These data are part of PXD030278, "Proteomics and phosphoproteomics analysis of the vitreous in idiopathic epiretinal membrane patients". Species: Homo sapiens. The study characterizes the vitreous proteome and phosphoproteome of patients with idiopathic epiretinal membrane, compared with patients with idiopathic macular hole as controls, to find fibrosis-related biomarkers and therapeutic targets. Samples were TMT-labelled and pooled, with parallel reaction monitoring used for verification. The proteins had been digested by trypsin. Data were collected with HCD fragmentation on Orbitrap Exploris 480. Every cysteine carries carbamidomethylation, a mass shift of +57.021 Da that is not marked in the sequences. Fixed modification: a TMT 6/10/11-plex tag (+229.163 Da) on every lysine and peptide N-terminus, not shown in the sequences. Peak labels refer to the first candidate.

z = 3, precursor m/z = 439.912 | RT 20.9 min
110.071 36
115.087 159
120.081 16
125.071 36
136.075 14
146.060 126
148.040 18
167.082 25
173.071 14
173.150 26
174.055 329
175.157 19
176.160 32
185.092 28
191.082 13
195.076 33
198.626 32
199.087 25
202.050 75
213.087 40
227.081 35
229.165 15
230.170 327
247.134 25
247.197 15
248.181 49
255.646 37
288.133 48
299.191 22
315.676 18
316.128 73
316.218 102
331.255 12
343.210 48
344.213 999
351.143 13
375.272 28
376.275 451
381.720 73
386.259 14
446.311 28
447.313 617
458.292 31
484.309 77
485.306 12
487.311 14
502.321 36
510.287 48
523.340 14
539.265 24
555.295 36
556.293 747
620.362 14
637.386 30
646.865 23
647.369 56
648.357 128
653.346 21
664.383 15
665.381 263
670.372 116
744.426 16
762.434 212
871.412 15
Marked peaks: 376.275 -> y1 +K | 447.313 -> y2 +A | 665.381 -> y3 +W(diox) | 762.434 -> y4 +P | 381.720 -> y4(2+) | 344.213 -> b1 +N | 556.293 -> b3 +PD | 653.346 -> b4 +P | 871.412 -> b5 +W(diox) | 647.369 -> y3-H2O | 648.357 -> y3-NH3 | 744.426 -> y4-H2O | 539.265 -> b3-NH3 | 316.218 -> a1 | 185.092 -> internal PD-CO | 213.087 -> internal PD | 288.133 -> internal PW(diox)-CO | 316.128 -> internal PW(diox) | 230.170 -> cleaved tag
Peptide matches:
- NPDPW(diox)AK	good
Mods: dioxidation on W5
Molecular formula: C54[13C]8H94N12[15N]2O17
Bond coverage: 5 of 6
Source protein: Serotransferrin (TF, P02787)
Measured neutral mass: 1316.714 Da
Residues the ladder does not order: P2-D3